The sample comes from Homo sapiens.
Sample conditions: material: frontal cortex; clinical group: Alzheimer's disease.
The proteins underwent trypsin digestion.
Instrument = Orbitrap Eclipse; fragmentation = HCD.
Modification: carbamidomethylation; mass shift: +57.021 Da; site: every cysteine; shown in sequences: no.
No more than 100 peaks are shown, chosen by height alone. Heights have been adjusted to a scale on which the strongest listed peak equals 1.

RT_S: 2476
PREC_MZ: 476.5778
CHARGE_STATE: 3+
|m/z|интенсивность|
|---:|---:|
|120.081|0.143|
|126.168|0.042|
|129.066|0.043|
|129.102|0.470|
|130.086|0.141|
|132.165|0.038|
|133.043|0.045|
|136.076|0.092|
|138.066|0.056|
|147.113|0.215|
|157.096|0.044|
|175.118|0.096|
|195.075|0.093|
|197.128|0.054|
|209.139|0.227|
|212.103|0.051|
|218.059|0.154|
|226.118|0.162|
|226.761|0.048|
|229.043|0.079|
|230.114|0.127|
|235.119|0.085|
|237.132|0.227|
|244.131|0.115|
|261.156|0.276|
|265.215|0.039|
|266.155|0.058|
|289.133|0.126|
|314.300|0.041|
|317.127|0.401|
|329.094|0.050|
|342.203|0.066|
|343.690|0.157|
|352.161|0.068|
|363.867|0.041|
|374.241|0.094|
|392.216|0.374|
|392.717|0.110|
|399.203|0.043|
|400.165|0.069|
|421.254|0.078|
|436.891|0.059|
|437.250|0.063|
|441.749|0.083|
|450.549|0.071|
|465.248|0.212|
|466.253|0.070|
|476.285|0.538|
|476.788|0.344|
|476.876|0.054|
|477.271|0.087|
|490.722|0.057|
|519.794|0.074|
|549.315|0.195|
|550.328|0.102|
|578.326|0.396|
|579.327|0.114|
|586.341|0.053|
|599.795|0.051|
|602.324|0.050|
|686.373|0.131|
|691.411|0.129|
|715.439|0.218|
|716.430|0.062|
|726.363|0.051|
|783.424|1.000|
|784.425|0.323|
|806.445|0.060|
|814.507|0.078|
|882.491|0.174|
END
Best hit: TQCGVVPHQVFR
Estimated confidence: near certain, 99%
PTMs: only the fixed ones
Theoretical neutral mass: 1426.7140 Da
Explained intensity: 36%
Cleavages seen: 8 of 11
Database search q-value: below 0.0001
Neutral mass: 1426.712 Da
Marked peaks: 120.08 -> imm F, 133.04 -> imm C(cam), 175.12 -> y1, 212.10 -> b2-H2O, 230.11 -> b2, 317.13 -> internal-CGV, 343.69 -> y5 2+, 392.22 -> y6 2+, 392.72 -> y6 2+ isotope, 421.25 -> y3, 441.75 -> y7 2+, 519.79 -> y9 2+, 549.32 -> y4, 686.37 -> y5, 783.42 -> y6, 784.43 -> y6 isotope, 882.49 -> y7
Probably co-isolated: HVDLLINK (2+, m/z 476.28): 147.11 -> y1, 237.13 -> b2, 261.16 -> y2, 352.16 -> b3, 374.24 -> y3, 465.25 -> b4, 578.33 -> b5, 691.41 -> b6, 814.51 -> y7